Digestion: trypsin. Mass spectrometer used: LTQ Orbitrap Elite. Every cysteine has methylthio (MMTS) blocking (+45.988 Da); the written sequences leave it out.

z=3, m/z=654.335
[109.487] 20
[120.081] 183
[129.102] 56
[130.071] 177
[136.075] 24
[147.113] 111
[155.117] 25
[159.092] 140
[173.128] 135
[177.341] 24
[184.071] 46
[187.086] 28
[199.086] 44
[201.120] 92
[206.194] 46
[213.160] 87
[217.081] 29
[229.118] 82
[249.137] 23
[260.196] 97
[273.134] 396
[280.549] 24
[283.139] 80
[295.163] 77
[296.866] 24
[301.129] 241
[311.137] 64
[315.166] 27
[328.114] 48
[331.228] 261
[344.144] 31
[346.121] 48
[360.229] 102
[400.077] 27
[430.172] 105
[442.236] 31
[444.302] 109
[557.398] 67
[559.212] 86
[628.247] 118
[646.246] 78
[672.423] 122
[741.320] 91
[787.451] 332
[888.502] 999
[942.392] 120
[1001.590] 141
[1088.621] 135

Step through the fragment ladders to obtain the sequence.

The 3+ precursor at m/z 654.335 corresponds to a neutral mass of 1959.983 Da.

y ladder, read from the C-terminal end, beginning with water plus a proton (19.018):
y1 147.113: +128.095 = K
y2 260.196: +113.083 = L/I
y3 331.228: +71.032 = A
y5 557.398: +226.170 = perhaps L/I + L/I
y6 672.423: +115.025 = D
y7 787.451: +115.028 = D
y8 888.502: +101.051 = T
y9 1001.590: +113.088 = L/I
y10 1088.621: +87.031 = S
What is left from the last y ion to MH+: 872.37 = a stretch of undetermined residues

From a start of one proton (1.007), the b ions read from the N-terminal end:
b2 301.129: +300.122 = possibly H + Y, or N + W
b3 430.172: +129.043 = E
b4 559.212: +129.040 = E
b5 646.246: +87.034 = S

Given the precursor mass, the b ion at 646.246 and the y ion at 1088.621 break bonds that are 227.13 apart: possibly A + R, or L/I + N, or Q + V

What the steps support is <300.122>EES<227.13>SLTDD<226.170>ALK; they leave the rest open. L stands for leucine or isoleucine, which have the same mass.

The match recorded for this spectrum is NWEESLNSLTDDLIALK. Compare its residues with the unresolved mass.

300.122 Da is NW, whose residues add up to 300.122.
227.13 Da is LN, whose residues add up to 227.127.
226.170 Da is LI, whose residues add up to 226.168.
The peptide's calculated mass is 1959.979 Da.

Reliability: near certain, 99%
Fragment assignments:
m/z 147.113: y1
m/z 260.196: y2
m/z 331.228: y3
m/z 557.398: y5
m/z 672.423: y6
m/z 787.451: y7
m/z 888.502: y8
m/z 1001.590: y9
m/z 1088.621: y10
m/z 301.129: b2
m/z 430.172: b3
m/z 559.212: b4
m/z 646.246: b5
m/z 129.102: y1-H2O
m/z 741.320: b6-H2O
m/z 942.392: b8-H2O
m/z 273.134: a2
m/z 217.081: ES internal
m/z 229.118: DL internal
m/z 315.166: SLN internal
m/z 328.114: EES-H2O internal
m/z 344.144: DDL internal
m/z 346.121: EES internal
m/z 159.092: imm W